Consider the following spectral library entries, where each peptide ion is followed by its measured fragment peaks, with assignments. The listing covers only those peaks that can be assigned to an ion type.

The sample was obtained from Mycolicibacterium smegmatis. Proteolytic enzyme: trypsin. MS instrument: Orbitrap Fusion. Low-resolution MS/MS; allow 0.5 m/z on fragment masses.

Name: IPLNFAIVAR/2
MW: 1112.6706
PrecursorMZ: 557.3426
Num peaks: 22
157.09 74 y1-H2O
158.08 147 y1-NH3
175.14 383 y1
183.15 694 a2
211.15 398 b2
229.14 113 y2-NH3
324.29 75 b3
345.23 141 y3
458.32 292 y4
459.14 94 y4 isotope
500.83 332 y9++
529.31 341 y5
530.37 118 y5 isotope
656.38 56 b6
676.46 279 y6
677.39 71 y6 isotope
790.44 999 y7
791.40 234 y7 isotope
903.60 590 y8
904.58 202 y8 isotope
1000.58 196 y9
1001.64 82 y9 isotope
Assignment confidence: high

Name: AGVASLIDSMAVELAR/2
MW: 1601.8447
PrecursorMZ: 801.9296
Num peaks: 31
129.16 90 b2
157.11 80 y1-H2O
175.11 188 y1
200.10 70 a3
228.15 409 b3
246.08 76 y2
299.25 109 b4
358.24 76 a5
359.27 162 y3
368.20 129 b5-H2O
471.30 105 a6 or y4-NH3
481.26 171 b6-H2O
488.35 104 y4
499.34 110 b6
500.29 44 b6 isotope
587.33 128 y5
658.45 229 y6
659.47 37 y6 isotope
789.42 141 y7
876.54 514 y8
877.45 123 y8 isotope
973.49 48 y9-H2O
991.50 892 y9
992.48 206 y9 isotope
1104.65 999 y10
1105.57 260 y10 isotope
1217.67 298 y11
1218.72 90 y11 isotope
1304.72 395 y12
1305.73 158 y12 isotope
1375.79 152 y13
Assignment confidence: high

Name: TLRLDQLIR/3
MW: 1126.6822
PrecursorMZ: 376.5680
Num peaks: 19
157.12 127 y1-H2O
175.14 999 y1
186.09 70 b3++
187.15 699 a2
197.18 66 b2-H2O
215.09 106 b2
270.27 134 y2-H2O
271.18 199 y2-NH3
288.24 613 y2
371.25 140 b3
401.39 299 y3
457.49 350 y7++
529.44 184 y4
581.38 106 b5-H2O
599.43 426 b5
600.44 147 b5 isotope
727.39 83 b6
739.48 61 y6-H2O
757.54 83 y6
Assignment confidence: high